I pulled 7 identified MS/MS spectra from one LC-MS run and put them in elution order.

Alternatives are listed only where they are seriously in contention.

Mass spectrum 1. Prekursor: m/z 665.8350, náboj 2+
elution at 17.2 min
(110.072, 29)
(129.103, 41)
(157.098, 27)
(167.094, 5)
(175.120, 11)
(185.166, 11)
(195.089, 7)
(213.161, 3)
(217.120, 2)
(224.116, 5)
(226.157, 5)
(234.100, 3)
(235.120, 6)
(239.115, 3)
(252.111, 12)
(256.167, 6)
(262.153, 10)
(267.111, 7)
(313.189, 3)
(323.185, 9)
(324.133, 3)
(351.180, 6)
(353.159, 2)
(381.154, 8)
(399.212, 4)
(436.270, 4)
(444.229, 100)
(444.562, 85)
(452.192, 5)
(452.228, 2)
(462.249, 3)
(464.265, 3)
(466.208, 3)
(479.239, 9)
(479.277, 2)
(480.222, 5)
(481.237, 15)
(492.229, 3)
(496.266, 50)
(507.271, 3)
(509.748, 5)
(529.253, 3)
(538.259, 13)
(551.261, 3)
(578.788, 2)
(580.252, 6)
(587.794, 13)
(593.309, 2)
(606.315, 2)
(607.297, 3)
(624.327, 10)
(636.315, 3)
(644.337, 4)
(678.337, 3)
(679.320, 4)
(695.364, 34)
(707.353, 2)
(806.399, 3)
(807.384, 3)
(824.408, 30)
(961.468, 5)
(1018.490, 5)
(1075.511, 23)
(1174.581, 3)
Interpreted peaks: 175.120 (y1 +R) | 262.153 (y2 +S) | 399.212 (y3 +H) | 496.266 (y4 +P) | 624.327 (y5 +Q) | 695.364 (y6 +A) | 824.408 (y7 +E) | 961.468 (y8 +H) | 481.237 (y8 2+) | 1018.490 (y9 +G) | 509.748 (y9 2+) | 1075.511 (y10 +G) | 538.259 (y10 2+) | 1174.581 (y11 +V) | 587.794 (y11 2+) | 157.098 (b1 +(+43.01)-I) | 256.167 (b2 +V) | 313.189 (b3 +G) | 507.271 (b5 +GH) | 636.315 (b6 +E) | 707.353 (b7 +A) | 578.788 (b11 2+) | 479.239 (y4-NH3) | 606.315 (y5-H2O) | 607.297 (y5-NH3) | 678.337 (y6-NH3) | 806.399 (y7-H2O) | 807.384 (y7-NH3) | 529.253 (y10-H2O 2+) | 129.103 (a1) | 479.277 (a5) | 167.094 (int(GH-CO)) | 195.089 (int(GH)) | 235.120 (int(PH)) | 239.115 (int(HE-CO)) | 252.111 (int(GGH)) | 267.111 (int(HE)) | 324.133 (int(GHE)) | 351.180 (int(VGGH)) | 381.154 (int(GGHE)) | 466.208 (int(HEAQ)) | 110.072 (immonium H)
Rank 1: (+43.01)-IVGGHEAQPHSR
Reliability: 0.99
Modified residues: carbamylation on the N-terminus | Molecular formula: C55H87N21O18 | Bond coverage: 11 of 11 | Source protein: Myeloblastin (PRTN3, P24158) | Taxon: Homo sapiens | Residues whose order the peaks leave open: none

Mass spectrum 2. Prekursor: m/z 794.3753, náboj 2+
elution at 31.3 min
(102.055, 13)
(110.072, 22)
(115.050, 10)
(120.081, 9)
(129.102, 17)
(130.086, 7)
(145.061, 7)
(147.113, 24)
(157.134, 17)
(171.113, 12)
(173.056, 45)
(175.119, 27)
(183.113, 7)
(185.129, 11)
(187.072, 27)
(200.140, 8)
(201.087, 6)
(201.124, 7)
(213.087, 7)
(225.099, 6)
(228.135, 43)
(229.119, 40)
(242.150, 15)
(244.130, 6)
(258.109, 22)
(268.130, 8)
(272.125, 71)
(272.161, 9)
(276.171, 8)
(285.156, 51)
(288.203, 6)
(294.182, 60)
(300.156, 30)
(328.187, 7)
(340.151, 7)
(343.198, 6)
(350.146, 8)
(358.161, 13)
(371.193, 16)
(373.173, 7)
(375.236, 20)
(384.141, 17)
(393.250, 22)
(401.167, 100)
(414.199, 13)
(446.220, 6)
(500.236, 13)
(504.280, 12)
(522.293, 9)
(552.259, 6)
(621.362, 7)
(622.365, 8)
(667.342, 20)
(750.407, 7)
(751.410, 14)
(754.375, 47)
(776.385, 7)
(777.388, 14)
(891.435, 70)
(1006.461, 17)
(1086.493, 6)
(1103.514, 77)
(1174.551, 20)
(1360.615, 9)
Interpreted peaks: 175.119 (y1 +R) | 288.203 (y2 +L) | 375.236 (y3 +S) | 504.280 (y4 +E) | 667.342 (y5 +Y) | 754.375 (y6 +S) | 891.435 (y7 +H) | 446.220 (y7 2+) | 1006.461 (y8 +D) | 1103.514 (y9 +P) | 552.259 (y9 2+) | 1174.551 (y10 +A) | 1360.615 (y12 +GE) | 115.050 (b1 +(+43.01)-A) | 228.135 (b2 +L) | 285.156 (b3 +G) | 414.199 (b4 +E) | 1086.493 (y9-NH3) | 200.140 (a2) | 258.109 (int(GEA)) | 300.156 (int(LGE)) | 350.146 (int(PDH)) | 371.193 (int(LGEA)) | 102.055 (immonium E) | 110.072 (immonium H)
Rank 1: (+43.01)-ALGEAPDHSYESLR
Reliability: 0.99
Modified residues: carbamylation on the N-terminus | Molecular formula: C67H102N20O25 | Bond coverage: 13 of 13 | Source protein: Delta(3,5)-Delta(2,4)-dienoyl-CoA isomerase, mitochondrial (ECH1, Q13011) | Taxon: Homo sapiens | Residues whose order the peaks leave open: none

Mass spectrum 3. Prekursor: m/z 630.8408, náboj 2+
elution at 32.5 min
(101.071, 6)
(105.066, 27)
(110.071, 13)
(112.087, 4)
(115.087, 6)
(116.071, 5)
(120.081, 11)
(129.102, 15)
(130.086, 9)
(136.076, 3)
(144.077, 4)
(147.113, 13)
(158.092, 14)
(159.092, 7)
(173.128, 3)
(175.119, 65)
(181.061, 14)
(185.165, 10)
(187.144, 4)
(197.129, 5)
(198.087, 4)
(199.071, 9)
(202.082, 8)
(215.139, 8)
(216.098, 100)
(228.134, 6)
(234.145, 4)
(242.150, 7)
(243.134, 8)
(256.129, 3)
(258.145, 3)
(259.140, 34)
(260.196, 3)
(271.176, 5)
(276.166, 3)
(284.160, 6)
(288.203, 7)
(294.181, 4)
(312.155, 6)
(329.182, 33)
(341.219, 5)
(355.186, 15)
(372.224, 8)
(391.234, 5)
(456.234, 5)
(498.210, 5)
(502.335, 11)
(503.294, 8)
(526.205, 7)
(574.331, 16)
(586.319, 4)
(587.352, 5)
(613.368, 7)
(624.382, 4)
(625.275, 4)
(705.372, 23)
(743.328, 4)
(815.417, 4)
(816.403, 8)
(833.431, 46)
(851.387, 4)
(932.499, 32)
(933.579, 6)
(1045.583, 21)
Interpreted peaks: 175.119 (y1 +R) | 288.203 (y2 +L) | 503.294 (y4 +SQ) | 574.331 (y5 +A) | 705.372 (y6 +M) | 833.431 (y7 +Q) | 932.499 (y8 +V) | 1045.583 (y9 +L) | 216.098 (b2 +SQ) | 329.182 (b3 +L) | 158.092 (y1-NH3) | 271.176 (y2-NH3) | 815.417 (y7-H2O) | 816.403 (y7-NH3) | 198.087 (b2-H2O) | 199.071 (b2-NH3) | 312.155 (b3-NH3) | 228.134 (int(VQ)) | 242.150 (int(QL)) | 341.219 (int(QLV)) | 101.071 (immonium Q) | 112.087 (immonium R-NH3)
Rank 1: SQLVQMASQLR
Reliability: 0.99
Modified residues: none | Molecular formula: C52H93N17O17S | Bond coverage: 8 of 10 | Source protein: Protein transport protein Sec16A (SEC16A, O15027) | Taxon: Homo sapiens | Residues whose order the peaks leave open: S1-Q2, S8-Q9

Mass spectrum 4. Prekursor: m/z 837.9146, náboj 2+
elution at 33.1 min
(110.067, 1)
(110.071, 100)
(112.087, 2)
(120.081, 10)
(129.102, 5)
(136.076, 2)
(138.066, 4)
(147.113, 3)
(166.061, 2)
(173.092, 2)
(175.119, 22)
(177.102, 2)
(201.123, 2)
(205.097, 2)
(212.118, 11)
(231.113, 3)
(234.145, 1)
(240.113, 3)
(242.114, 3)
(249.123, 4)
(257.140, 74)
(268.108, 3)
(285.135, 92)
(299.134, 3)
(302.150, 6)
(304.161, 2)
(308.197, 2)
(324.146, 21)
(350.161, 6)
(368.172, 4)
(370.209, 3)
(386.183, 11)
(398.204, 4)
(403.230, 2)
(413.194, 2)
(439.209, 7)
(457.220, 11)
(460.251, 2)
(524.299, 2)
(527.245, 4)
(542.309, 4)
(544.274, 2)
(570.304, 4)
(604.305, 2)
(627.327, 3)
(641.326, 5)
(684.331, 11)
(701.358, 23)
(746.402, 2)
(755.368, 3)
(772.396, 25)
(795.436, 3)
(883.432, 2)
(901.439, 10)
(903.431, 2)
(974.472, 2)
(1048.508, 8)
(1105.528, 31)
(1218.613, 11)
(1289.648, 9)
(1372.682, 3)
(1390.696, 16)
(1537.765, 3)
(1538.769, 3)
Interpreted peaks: 175.119 (y1 +R) | 304.161 (y2 +E) | 403.230 (y3 +V) | 460.251 (y4 +G) | 604.305 (y6 +GS) | 701.358 (y7 +P) | 772.396 (y8 +A) | 901.439 (y9 +E) | 1048.508 (y10 +F) | 1105.528 (y11 +G) | 1218.613 (y12 +L) | 1289.648 (y13 +A) | 1390.696 (y14 +T) | 1537.765 (y15 +F) | 285.135 (b2 +HF) | 386.183 (b3 +T) | 457.220 (b4 +A) | 570.304 (b5 +L) | 627.327 (b6 +G) | 903.431 (b8 +FE) | 974.472 (b9 +A) | 684.331 (y7-NH3) | 755.368 (y8-NH3) | 883.432 (y9-H2O) | 1372.682 (y14-H2O) | 368.172 (b3-H2O) | 439.209 (b4-H2O) | 257.140 (a2) | 542.309 (a5) | 173.092 (int(TA)) | 177.102 (int(GF-CO)) | 205.097 (int(GF)) | 231.113 (int(FT-H2O)) | 242.114 (int(PGS)) | 249.123 (int(FT)) | 299.134 (int(PGSG)) | 398.204 (int(PGSGV)) | 527.245 (int(PGSGVE)) | 110.071 (immonium H) | 112.087 (immonium R-NH3) | 120.081 (immonium F) | 1538.769 (y15 iso1)
Rank 1: HFTALGFEAPGSGVER
Reliability: 0.99
Modified residues: none | Molecular formula: C75H111N21O23 | Bond coverage: 14 of 15 | Source protein: m7GpppX diphosphatase (DCPS, Q96C86) | Taxon: Homo sapiens | Residues whose order the peaks leave open: G11-S12

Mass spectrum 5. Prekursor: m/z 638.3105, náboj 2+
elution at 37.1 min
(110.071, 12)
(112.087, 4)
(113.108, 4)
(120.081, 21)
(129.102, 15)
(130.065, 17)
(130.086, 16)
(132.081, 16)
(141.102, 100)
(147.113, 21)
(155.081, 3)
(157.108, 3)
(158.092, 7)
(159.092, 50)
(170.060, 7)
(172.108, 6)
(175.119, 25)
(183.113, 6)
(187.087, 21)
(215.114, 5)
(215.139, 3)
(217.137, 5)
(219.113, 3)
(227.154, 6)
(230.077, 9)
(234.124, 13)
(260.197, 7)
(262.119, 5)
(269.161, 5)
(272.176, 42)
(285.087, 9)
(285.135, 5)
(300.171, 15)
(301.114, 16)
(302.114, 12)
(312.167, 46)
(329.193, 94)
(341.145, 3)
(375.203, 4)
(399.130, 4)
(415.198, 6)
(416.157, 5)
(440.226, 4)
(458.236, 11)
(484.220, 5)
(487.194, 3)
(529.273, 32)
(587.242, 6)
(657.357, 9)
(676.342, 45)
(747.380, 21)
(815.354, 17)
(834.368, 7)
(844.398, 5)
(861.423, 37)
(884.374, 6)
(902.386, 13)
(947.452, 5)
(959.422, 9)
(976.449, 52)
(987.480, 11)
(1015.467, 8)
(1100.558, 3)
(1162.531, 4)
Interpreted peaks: 175.119 (y1 +R) | 329.193 (y3 +PG) | 458.236 (y4 +E) | 529.273 (y5 +A) | 676.342 (y6 +F) | 747.380 (y7 +A) | 861.423 (y8 +N) | 976.449 (y9 +D) | 1162.531 (y10 +W) | 300.171 (b2 +LW) | 415.198 (b3 +D) | 157.108 (y1-H2O) | 158.092 (y1-NH3) | 215.114 (y2-NH3) | 312.167 (y3-NH3) | 440.226 (y4-H2O) | 844.398 (y8-NH3) | 959.422 (y9-NH3) | 272.176 (a2) | 155.081 (int(PG)) | 219.113 (int(AF)) | 230.077 (int(DN)) | 301.114 (int(DNA)) | 302.114 (int(WD)) | 416.157 (int(WDN)) | 487.194 (int(WDNA)) | 112.087 (immonium R-NH3) | 120.081 (immonium F) | 159.092 (immonium W)
Rank 1: LWDNAFAEPGR
Reliability: 0.99
Modified residues: none | Molecular formula: C58H82N16O17 | Bond coverage: 9 of 10 | Residues whose order the peaks leave open: P9-G10

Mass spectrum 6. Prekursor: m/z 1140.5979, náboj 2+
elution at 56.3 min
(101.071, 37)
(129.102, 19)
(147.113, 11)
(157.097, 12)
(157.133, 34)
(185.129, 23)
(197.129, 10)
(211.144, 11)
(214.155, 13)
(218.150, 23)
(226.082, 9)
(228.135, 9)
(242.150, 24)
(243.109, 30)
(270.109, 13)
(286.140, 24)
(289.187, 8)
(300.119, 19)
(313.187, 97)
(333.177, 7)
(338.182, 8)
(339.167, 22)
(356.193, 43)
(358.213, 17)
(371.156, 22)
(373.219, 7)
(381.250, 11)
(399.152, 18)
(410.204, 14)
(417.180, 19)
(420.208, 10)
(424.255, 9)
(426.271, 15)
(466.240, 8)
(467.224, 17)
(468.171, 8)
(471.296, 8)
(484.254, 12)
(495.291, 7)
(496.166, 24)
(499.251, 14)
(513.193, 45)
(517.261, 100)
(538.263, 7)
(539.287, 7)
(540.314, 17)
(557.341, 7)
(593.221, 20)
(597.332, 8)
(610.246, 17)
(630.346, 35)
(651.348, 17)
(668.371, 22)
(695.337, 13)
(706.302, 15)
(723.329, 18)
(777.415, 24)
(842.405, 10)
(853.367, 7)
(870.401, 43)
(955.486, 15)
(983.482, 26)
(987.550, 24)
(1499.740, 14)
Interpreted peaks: 147.113 (y1 +K) | 218.150 (y2 +A) | 333.177 (y3 +D) | 420.208 (y4 +S) | 517.261 (y5 +P) | 630.346 (y6 +L) | 777.415 (y7 +F) | 987.550 (y9 +PI) | 1499.740 (y14) | 185.129 (b2 +AI) | 313.187 (b3 +Q) | 426.271 (b4 +L) | 540.314 (b5 +N) | 668.371 (b6 +Q) | 129.102 (y1-H2O) | 499.251 (y5-H2O) | 651.348 (b6-NH3) | 157.133 (a2) | 270.109 (int(PGD)) | 300.119 (int(PSD)) | 356.193 (int(QLN)) | 358.213 (int(PIF)) | 371.156 (int(PSDA)) | 399.152 (int(PGDE)) | 471.296 (int(PIFL)) | 484.254 (int(QLNQ)) | 513.193 (int(PGDEN)) | 610.246 (int(PGDENP)) | 101.071 (immonium Q)
Rank 1: AIQLNQIPGDENPIFLPSDAK
Reliability: 0.99
Modified residues: none | Molecular formula: C102H162N26O33 | Bond coverage: 14 of 20 | Source protein: Polyunsaturated fatty acid 5-lipoxygenase (ALOX5, P09917) | Taxon: Homo sapiens | Residues whose order the peaks leave open: A1-I2, P8-N12, P13-I14

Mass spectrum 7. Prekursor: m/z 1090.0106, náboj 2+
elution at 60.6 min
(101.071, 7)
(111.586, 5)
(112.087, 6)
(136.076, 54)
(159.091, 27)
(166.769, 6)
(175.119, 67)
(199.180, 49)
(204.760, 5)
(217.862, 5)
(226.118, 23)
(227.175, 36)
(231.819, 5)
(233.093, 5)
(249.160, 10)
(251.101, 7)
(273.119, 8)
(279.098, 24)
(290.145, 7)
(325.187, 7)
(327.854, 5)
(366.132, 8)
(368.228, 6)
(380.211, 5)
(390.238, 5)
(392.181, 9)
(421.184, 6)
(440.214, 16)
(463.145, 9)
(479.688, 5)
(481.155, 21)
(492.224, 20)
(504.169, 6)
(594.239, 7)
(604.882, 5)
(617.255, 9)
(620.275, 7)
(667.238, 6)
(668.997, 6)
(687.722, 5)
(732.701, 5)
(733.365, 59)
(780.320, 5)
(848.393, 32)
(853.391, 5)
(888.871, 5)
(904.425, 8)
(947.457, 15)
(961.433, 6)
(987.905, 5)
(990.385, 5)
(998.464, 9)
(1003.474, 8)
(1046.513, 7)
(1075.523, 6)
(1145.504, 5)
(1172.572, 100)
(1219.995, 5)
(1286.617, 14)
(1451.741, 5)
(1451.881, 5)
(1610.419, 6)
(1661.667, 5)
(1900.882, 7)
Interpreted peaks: 175.119 (y1 +R) | 290.145 (y2 +D) | 421.184 (y3 +M) | 492.224 (y4 +A) | 620.275 (y5 +Q) | 733.365 (y6 +L) | 848.393 (y7 +D) | 947.457 (y8 +V) | 1075.523 (y9 +Q) | 1172.572 (y10 +P) | 1286.617 (y11 +N) | 227.175 (b2 +IL) | 390.238 (b3 +Y) | 273.119 (y2-NH3) | 199.180 (a2) | 226.118 (int(PQ)) | 251.101 (int(YD-CO)) | 279.098 (int(YD)) | 325.187 (int(PQV)) | 366.132 (int(YDS)) | 392.181 (int(LYD)) | 440.214 (int(PQVD)) | 481.155 (int(YDSD)) | 504.169 (int(DSDW)) | 101.071 (immonium Q) | 112.087 (immonium R-NH3) | 136.076 (immonium Y) | 159.091 (immonium W)
Rank 1: ILYDSDWNPQVDLQAMDR
Reliability: 0.99
Modified residues: none | Molecular formula: C95H143N25O32S | Bond coverage: 13 of 17 | Residues whose order the peaks leave open: D4-W7

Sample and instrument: Taxon: Homo sapiens. Fragment ions were generated by HCD.